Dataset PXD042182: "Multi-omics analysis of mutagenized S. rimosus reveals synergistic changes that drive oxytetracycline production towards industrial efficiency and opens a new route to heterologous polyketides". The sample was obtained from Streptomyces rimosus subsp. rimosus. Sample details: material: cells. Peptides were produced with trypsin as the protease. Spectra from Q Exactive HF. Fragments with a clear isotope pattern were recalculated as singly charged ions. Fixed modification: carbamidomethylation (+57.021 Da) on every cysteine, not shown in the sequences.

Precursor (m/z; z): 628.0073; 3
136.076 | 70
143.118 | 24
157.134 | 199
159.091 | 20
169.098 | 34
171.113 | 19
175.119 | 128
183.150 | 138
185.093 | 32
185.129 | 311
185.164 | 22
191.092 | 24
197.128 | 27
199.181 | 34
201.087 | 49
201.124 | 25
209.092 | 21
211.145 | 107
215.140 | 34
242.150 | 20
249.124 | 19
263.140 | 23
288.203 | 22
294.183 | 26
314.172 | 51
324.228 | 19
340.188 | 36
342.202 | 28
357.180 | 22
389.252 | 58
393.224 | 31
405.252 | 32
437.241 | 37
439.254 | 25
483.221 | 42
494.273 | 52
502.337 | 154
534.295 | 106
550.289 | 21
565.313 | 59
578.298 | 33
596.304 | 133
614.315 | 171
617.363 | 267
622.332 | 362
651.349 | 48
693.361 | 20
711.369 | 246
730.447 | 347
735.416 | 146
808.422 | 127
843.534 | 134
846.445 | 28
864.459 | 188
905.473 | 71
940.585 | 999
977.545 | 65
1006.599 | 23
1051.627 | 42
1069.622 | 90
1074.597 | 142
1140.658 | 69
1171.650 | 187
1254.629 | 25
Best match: SPATGSIPPPIELGATFAR
Probability correct: 99%
Modified residues: none | Monoisotopic mass: 1880.9996 Da | Error: +0.2 ppm | Share of listed intensity explained: 40% | Backbone bonds with an ion: 13 of 18 | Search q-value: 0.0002 | From protein: Cystathionine gamma-synthase (metB3, A0ABY3ZDI7) | Location: 28-46 | Organism: Streptomyces rimosus | Precursor neutral mass: 1881.000 Da
Interpreted peaks:
175.119	y(1)
185.093	b(2)
242.150	int. LGA
340.188	int. PIE
357.180	b(4)
393.224	y(3)
405.252	int. IPPP
437.241	int. PPIE
483.221	b(6)-H2O
494.273	y(4)
534.295	int. PPPIE
565.313	y(5)
596.304	b(7)-H2O
614.315	b(7)
622.332	y(6)
693.361	b(8)-H2O
711.369	b(8)
735.416	y(7)
808.422	b(9)
846.445	y(8)-H2O
864.459	y(8)
905.473	b(10)
977.545	y(9)
1074.597	y(10)
1171.650	y(11)